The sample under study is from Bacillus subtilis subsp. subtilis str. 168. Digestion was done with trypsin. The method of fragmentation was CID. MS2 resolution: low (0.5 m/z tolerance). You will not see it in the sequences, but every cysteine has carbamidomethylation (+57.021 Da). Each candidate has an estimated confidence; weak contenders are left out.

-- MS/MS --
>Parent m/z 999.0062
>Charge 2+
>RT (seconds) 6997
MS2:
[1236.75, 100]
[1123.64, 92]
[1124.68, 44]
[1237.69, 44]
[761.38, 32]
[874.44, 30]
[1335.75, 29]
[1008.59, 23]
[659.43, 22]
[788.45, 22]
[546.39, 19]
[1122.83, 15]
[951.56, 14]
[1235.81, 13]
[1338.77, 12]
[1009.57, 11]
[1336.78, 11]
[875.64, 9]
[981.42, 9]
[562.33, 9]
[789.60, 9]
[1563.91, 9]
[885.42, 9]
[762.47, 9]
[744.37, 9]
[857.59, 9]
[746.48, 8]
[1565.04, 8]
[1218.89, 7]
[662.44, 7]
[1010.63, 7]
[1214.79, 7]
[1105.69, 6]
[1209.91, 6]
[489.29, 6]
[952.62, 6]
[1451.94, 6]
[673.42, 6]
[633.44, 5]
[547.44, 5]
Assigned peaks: y5 = 489.29; y6 +G = 546.39; y7 +L = 659.43; y8 +E = 788.45; y9 +Y = 951.56; y10 +G = 1008.59; y11 +N[Deamidated] = 1123.64; y11 2+ = 562.33; y12 +L = 1236.75; y13 +V = 1335.75; y15 +DL = 1563.91; b6 = 662.44; b7 +V = 761.38; b8 +L = 874.44; b12 = 1338.77; b13 +L = 1451.94; y11-H2O = 1105.69; b7-NH3 = 744.37; b8-NH3 = 857.59; y6 isotope = 547.44; b7 isotope = 762.47; y8 isotope = 789.60; b8 isotope = 875.64; y9 isotope = 952.62; y10 isotope = 1009.57; y11 isotope = 1124.68; y12 isotope = 1237.69; y13 isotope = 1336.78; y15 isotope = 1565.04
Putative peptide: AQAYDLVLN[Deamidated]GYELGGGSIR
How sure: 98%
Runners-up: none
Modifications: deamidation on N9 | Chemical formula: C88H137N23O30 | Calculated monoisotopic mass: 1995.9902 Da | Precursor mass error: +3.8 ppm | Explained intensity: 87% | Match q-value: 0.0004 | Taxon: Bacillus subtilis | Neutral mass: 1995.998 Da | Order not shown by the fragments: A1-Y4, D5-L6, G15-R19